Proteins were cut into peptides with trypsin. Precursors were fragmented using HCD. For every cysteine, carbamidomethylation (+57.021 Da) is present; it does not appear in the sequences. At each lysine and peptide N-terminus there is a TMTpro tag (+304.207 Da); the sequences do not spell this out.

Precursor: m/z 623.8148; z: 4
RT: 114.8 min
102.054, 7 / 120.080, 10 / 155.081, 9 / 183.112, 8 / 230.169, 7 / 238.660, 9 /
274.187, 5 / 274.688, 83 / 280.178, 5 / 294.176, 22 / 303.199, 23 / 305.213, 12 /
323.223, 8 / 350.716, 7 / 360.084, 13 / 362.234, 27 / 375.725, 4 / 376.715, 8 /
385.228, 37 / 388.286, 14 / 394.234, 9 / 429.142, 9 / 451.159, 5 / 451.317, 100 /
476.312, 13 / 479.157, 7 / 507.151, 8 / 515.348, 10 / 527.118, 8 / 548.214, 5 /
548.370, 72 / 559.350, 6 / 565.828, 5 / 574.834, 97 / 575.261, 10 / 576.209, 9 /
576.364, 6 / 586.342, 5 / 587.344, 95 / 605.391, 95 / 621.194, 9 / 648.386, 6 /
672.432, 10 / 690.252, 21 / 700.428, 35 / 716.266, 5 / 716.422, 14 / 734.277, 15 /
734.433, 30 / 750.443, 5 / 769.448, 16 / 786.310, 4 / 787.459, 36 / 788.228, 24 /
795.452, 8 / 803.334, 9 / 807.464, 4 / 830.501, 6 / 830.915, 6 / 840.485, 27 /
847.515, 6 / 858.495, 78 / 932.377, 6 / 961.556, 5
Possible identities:
#1 GPQISAPS[Phospho]M[Oxidation]DFNLEGPK (0.99)
Molecular formula: C94[13C]14H173N22[15N]4O36PS | Calculated monoisotopic mass: 2491.2315 Da | Explained intensity: 65% | Bonds covered: 11 of 16 | Measured neutral mass: 2491.230 Da | Order not shown by the fragments: P2-Q3, P7-F11
Annotation: {"102.054": "Imm-E", "120.080": "Imm-F", "155.081": "internal-GP", "274.688": "y2(2+)", "303.199": "y3(2+)", "305.213": "intact tag", "362.234": "b1", "451.317": "y1", "527.118": "internal-PS[Phospho]M[Oxidation]D", "548.370": "y2", "559.350": "a3", "587.344": "b3", "605.391": "y3", "672.432": "a4", "700.428": "b4", "716.422": "y4-H2O", "734.433": "y4", "769.448": "b5-H2O", "787.459": "b5", "788.228": "internal-PS[Phospho]M[Oxidation]DFN", "830.501": "a6", "840.485": "b6-H2O", "847.515": "y5", "858.495": "b6", "961.556": "y6"}